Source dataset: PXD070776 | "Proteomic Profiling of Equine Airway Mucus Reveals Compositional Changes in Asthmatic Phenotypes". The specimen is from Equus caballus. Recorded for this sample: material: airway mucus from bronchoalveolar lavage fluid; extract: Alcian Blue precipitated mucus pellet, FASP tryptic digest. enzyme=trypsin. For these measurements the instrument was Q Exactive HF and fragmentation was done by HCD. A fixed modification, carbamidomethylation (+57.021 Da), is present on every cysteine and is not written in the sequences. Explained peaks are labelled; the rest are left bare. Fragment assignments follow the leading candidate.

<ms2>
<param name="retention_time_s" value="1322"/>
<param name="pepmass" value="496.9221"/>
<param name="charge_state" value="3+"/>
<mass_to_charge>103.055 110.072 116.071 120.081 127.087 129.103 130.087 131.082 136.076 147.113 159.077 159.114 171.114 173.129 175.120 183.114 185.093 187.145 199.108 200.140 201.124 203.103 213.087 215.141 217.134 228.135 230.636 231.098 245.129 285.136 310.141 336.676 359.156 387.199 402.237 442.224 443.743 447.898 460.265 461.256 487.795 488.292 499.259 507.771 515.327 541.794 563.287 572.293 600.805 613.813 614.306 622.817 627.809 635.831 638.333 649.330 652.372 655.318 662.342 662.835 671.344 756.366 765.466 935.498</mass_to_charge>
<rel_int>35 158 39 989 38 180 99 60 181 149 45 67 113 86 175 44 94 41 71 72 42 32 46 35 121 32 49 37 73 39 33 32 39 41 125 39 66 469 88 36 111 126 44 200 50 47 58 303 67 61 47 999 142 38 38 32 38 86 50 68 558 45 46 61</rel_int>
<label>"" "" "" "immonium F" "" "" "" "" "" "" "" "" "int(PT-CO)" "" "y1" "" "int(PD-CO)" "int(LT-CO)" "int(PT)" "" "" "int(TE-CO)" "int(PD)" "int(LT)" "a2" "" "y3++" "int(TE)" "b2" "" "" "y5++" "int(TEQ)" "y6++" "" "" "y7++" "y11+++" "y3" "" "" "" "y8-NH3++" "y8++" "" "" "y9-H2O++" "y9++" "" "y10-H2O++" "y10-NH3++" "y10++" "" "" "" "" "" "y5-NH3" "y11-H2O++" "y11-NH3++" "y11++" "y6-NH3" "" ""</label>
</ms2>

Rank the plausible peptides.
FPTEQLTPDRER
Reliability: near certain